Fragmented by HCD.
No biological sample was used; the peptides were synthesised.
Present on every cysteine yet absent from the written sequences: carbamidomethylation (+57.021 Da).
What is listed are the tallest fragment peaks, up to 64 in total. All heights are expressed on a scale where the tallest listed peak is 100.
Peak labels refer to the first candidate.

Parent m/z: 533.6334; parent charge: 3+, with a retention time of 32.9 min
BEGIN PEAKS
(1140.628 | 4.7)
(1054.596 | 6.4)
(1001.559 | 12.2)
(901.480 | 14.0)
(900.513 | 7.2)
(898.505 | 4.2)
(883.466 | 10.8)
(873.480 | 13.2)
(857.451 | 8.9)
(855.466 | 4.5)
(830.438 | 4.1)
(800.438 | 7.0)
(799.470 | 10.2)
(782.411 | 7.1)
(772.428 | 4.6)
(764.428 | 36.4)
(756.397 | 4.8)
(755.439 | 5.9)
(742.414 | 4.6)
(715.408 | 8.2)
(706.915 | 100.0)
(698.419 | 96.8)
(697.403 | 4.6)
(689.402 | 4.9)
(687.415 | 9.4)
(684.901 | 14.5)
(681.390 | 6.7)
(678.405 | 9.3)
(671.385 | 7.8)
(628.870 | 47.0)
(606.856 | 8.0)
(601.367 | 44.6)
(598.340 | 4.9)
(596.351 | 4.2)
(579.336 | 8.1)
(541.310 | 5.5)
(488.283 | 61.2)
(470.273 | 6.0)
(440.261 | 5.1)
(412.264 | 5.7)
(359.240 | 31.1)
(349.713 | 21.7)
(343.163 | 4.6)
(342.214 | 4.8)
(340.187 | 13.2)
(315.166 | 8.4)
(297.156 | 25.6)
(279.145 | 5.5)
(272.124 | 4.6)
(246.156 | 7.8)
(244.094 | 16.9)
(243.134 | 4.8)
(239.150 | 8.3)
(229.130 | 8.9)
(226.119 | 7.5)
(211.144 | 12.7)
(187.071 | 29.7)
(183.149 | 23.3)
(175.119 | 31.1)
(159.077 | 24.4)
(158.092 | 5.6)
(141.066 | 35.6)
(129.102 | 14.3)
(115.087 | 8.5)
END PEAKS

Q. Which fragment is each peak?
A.
175.119 → y1
246.156 → y2
359.240 → y3
488.283 → y4
601.367 → y5
698.419 → y6
349.713 → y6(2+)
799.470 → y7
900.513 → y8
1001.559 → y9
579.336 → y10(2+)
628.870 → y11(2+)
678.405 → y12(2+)
706.915 → y13(2+)
764.428 → y14(2+)
187.071 → b2
244.094 → b3
343.163 → b4
901.480 → b9
158.092 → y1-NH3
229.130 → y2-NH3
342.214 → y3-NH3
470.273 → y4-H2O
681.390 → y6-NH3
1140.628 → y10-NH3
782.411 → b8-H2O
883.466 → b9-H2O
159.077 → a2
315.166 → a4
873.480 → a9
183.149 → int(PL-CO)
211.144 → int(PL)
243.134 → int(LE)
272.124 → int(DGV)
340.187 → int(PLE)
412.264 → int(GVVR)

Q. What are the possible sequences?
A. ADGVVRTTTPLELAR - 0.99

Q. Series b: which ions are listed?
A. b2, b3, b4 and b9.

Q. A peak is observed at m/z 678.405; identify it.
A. m/z 678.405 is assigned as y12(2+), that is, the last 12 residues (VVRTTTPLELAR), charge 2+.